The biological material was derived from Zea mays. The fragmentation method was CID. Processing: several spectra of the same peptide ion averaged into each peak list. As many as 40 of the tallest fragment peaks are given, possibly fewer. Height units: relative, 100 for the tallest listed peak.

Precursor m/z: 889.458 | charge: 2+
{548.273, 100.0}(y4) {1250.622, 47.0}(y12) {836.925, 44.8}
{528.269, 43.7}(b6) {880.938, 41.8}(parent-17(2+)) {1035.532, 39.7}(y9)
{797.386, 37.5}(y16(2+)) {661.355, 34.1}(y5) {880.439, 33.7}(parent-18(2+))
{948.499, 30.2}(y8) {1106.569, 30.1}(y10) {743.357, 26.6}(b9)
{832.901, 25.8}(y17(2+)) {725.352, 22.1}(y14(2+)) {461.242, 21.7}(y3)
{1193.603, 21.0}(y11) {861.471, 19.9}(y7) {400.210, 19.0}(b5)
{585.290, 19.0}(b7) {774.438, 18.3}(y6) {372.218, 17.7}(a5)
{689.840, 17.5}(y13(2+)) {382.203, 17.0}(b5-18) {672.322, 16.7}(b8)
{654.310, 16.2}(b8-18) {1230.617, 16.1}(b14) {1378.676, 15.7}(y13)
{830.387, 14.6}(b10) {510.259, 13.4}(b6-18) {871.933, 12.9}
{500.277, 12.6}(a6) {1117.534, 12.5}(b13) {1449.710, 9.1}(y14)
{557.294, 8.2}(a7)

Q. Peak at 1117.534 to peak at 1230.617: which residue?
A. The gap is 113.083, which matches leucine or isoleucine (L/I), residue mass 113.084.

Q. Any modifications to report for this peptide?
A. None to report.

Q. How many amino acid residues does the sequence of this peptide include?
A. A total of 18 residues.

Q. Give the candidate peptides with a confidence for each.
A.
1. IAGSAQGSASSSLISWQK - almost certain

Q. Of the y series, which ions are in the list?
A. y3, y4, y5, y6, y7, y8, y9, y10, y11, y12, y13, y14, y16 and y17.

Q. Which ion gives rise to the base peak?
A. The m/z 548.273 peak is y4, meaning the last 4 residues (SWQK), charge 1+.

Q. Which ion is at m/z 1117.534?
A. Ion b13 is the peak at m/z 1117.534: the first 13 residues (IAGSAQGSASSSL), charge 1+.